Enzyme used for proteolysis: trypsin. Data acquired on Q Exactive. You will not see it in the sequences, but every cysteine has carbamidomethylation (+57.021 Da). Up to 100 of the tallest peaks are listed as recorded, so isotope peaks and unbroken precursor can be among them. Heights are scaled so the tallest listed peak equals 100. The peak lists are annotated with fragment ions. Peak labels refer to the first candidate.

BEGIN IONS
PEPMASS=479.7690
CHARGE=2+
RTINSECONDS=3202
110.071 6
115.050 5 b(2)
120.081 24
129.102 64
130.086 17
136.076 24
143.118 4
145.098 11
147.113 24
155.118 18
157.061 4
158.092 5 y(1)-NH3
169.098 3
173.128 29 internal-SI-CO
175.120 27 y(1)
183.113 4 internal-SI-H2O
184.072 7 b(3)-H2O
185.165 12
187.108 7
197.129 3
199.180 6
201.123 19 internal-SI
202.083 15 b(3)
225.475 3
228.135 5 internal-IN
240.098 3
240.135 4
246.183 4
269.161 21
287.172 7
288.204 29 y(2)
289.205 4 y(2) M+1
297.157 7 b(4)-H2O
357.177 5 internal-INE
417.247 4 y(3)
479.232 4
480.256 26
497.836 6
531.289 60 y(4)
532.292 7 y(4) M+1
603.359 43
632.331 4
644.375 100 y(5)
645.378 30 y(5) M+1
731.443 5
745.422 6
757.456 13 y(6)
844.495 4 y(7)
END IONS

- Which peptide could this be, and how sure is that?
  * GGSIINEIR (0.99)

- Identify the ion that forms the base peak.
  m/z 644.375 = y(5); the last 5 residues (INEIR), charge 1+.